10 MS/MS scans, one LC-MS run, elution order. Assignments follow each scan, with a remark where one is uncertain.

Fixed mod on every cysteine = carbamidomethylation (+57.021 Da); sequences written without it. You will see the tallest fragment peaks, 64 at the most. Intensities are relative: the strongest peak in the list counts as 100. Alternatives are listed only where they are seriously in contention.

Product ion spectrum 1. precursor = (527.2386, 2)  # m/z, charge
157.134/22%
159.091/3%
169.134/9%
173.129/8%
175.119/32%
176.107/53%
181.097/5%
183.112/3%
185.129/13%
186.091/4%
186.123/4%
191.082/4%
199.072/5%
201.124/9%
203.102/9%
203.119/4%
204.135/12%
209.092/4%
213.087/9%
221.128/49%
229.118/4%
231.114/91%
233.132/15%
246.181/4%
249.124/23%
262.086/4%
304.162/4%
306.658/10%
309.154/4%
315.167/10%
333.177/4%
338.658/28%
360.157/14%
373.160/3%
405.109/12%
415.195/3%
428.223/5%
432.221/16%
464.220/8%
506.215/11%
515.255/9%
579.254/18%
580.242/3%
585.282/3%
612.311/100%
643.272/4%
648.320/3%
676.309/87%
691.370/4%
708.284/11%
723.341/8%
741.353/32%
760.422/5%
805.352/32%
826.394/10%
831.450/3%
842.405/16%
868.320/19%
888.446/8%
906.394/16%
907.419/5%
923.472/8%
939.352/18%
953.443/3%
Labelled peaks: no assignments
Top hit: unassigned

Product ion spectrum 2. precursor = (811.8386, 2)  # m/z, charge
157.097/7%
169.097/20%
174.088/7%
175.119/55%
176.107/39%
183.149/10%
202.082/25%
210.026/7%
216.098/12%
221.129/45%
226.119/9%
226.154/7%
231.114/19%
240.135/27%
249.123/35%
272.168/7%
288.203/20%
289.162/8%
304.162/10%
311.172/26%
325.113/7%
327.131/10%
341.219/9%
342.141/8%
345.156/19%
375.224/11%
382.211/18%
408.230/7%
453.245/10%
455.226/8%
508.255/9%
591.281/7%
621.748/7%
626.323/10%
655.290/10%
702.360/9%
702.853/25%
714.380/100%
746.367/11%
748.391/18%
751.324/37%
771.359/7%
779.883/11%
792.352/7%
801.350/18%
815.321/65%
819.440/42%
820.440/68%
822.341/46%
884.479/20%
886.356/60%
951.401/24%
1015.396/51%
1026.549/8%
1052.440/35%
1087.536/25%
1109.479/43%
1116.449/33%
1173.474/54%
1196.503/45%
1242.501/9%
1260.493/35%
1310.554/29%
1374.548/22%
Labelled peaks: y1 175.119, y2 288.203, y4 508.255, y5 655.290, y6 815.321, y7 886.356, y8 1015.396, y9 1116.449, y10 1173.474, y11 1260.493, y12 1374.548, b2 249.123, y6-CH4SO 751.324, y8-CH4SO 951.401, y11-CH4SO 1196.503, y11-H2O 1242.501, y11-H2O²⁺ 621.748, y12-CH4SO 1310.554, b2-H2O 231.114, b3-H2O 345.156, a2 221.129
Top hit: FTNSGTEACM(ox)GM(diox)LR
Probability correct: 85%
Could also be: none found
Intensity explained: 46%

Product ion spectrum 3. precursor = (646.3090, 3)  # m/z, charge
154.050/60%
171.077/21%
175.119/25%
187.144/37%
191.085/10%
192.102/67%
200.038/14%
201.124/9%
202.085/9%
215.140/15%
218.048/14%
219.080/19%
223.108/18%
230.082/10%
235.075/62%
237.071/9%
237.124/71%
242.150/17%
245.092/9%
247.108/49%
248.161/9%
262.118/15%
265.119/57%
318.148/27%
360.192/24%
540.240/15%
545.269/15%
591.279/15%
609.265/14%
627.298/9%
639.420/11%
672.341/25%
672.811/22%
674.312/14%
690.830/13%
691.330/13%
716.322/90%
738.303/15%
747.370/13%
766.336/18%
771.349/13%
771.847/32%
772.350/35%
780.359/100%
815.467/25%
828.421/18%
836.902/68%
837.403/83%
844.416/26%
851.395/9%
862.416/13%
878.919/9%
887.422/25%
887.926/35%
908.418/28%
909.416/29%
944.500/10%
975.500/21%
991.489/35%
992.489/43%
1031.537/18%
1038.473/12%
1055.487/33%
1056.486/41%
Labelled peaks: no assignments
Top hit: no reliable match

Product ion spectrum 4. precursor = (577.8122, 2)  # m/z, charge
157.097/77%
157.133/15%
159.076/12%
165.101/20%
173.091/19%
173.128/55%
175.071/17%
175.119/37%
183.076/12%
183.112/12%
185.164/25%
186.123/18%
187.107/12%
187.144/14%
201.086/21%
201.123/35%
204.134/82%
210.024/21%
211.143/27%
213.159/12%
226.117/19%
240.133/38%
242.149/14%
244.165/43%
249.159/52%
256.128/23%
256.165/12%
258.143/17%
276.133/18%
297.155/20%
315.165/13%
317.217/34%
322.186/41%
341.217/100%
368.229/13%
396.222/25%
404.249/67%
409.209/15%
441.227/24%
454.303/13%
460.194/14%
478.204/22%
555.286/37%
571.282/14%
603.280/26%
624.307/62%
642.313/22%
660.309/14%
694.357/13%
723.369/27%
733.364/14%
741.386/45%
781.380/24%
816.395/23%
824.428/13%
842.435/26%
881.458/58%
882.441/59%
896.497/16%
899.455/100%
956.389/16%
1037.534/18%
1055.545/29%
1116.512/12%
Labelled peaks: y2 204.134, y3 317.217, y4 404.249, y8 842.435, y9 899.455, y11 1055.545, b2 157.097, b3 256.165, y2-H2O 186.123, y2-NH3 187.107, y8-H2O 824.428, y9-H2O²⁺ 441.227, y11-H2O 1037.534, b8-H2O 733.364, int(SIG-H2O) 240.133, int(SIG) 258.143
Top hit: VGVGN(deam)VSHSIGK
Probability correct: 80%
Could also be: none found

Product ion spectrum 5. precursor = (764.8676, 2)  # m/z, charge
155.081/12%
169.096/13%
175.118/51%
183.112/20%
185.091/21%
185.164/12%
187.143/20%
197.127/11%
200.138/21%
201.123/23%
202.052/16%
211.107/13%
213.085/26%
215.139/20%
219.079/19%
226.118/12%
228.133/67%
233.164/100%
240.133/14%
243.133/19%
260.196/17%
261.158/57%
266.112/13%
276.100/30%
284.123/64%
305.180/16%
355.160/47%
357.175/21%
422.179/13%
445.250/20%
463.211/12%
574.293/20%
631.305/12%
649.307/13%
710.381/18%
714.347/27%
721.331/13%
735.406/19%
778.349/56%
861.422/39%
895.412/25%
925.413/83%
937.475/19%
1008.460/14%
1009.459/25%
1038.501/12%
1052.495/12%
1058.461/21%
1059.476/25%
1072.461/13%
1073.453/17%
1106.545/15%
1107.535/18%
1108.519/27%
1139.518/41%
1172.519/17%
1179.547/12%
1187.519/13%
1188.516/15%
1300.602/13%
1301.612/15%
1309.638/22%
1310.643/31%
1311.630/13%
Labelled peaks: y1 175.118, y6 735.406, y8 937.475, y9 1052.495, y10 1139.518, y12 1309.638, b2 219.079, b3 276.100, b2-CH4SO 155.081, y12 13C 1310.643
Top hit: AM(ox)GLSDSDIYNGLR picked at isotope +1
Probability correct: 85%
Could also be: none found
Intensity explained: 16%

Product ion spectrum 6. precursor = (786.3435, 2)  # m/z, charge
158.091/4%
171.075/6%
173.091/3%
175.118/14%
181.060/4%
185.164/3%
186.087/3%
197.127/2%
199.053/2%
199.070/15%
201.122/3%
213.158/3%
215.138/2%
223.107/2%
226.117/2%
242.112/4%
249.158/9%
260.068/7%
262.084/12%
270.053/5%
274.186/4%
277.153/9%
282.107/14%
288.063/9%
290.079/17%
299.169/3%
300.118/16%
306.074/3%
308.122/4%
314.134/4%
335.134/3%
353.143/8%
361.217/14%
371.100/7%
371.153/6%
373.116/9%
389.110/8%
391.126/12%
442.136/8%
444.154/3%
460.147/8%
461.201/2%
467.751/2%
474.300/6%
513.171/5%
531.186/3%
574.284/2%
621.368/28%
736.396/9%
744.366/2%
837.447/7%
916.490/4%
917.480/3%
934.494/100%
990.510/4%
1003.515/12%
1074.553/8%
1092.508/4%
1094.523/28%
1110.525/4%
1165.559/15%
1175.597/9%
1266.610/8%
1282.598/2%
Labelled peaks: no assignments
Top hit: not identified

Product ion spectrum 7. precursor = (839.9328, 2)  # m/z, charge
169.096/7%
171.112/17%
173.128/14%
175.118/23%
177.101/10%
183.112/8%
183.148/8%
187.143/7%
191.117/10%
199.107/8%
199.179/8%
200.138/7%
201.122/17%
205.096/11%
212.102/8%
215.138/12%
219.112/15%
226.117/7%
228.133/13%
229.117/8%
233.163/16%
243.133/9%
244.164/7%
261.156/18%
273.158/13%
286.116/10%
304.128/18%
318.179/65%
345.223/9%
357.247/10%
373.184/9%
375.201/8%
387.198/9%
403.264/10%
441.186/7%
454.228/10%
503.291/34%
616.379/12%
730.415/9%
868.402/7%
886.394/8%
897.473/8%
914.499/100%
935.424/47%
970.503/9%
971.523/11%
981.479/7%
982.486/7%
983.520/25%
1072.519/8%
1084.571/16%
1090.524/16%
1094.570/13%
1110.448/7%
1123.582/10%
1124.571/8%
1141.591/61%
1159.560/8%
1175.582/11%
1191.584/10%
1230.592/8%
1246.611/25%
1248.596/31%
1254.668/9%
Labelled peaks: no assignments
Top hit: no reliable match

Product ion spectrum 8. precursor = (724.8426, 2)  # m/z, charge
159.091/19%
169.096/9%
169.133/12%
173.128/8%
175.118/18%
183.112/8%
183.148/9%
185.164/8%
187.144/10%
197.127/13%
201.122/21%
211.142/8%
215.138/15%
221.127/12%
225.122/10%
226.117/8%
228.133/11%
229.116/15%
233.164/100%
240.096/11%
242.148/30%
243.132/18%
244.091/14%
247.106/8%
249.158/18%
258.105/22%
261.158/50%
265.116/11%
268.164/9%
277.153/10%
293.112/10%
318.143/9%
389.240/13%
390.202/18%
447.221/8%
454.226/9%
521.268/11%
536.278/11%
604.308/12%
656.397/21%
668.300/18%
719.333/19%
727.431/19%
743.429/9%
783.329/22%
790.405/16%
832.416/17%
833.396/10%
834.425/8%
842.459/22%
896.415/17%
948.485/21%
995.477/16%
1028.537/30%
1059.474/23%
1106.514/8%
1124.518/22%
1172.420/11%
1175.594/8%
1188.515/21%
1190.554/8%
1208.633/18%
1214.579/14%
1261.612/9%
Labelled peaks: y4 521.268, y5 668.300, y6 783.329, y7 896.415, y8 1059.474, y9 1188.515, b2 261.158, b3 390.202, y3-NH3 447.221, y5-CH4SO 604.308, y6-CH4SO 719.333, y7-CH4SO 832.416, y8-CH4SO 995.477, y9-CH4SO 1124.518, a2 233.164, Imm-W 159.091
Top hit: FLEYLDM(ox)GW(diox)VK
Probability correct: 85%
Could also be: none found
Intensity explained: 38%

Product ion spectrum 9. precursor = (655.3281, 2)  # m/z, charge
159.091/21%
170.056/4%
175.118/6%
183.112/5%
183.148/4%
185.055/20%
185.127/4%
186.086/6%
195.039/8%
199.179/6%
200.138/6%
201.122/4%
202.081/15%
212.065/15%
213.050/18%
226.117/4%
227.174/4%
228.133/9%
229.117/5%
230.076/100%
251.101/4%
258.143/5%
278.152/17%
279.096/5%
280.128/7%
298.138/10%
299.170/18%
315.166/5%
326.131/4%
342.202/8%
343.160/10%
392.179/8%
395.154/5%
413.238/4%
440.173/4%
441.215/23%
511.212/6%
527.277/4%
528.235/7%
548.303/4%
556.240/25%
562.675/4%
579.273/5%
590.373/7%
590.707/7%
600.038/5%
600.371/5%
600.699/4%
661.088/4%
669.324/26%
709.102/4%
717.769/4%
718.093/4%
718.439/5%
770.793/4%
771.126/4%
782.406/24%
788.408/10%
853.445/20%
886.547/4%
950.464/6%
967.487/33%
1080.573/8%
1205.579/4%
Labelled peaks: no assignments
Top hit: unknown

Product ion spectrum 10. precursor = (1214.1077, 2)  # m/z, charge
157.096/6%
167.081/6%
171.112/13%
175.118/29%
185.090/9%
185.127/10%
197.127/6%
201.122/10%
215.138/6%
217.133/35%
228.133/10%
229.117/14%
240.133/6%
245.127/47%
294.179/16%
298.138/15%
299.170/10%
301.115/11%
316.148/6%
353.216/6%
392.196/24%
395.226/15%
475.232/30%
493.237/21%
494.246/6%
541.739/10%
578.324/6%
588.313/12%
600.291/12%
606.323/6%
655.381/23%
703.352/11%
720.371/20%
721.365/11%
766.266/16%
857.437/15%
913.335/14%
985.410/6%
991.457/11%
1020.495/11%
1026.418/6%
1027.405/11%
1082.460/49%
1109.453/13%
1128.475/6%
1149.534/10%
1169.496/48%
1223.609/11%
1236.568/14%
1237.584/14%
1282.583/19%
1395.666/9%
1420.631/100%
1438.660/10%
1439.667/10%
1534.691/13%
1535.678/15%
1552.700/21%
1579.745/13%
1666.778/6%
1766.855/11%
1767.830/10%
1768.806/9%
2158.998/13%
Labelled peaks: y2 294.179, y3 395.226, y5 655.381, y7 857.437, y8 1020.495, y9 1149.534, y10 1236.568, b2 171.112
Top hit: GLIPFFTLN(deam)WSEYSDFLTFK picked at isotope +1
Probability correct: 50%
Could also be: GLIPFFTLNWSEYSDFLTFK picked at isotope +2 [40%]
The 1 Da shift has two readings: isotope or deamidation.

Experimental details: For digestion, trypsin was used. The measurements were made on Q Exactive.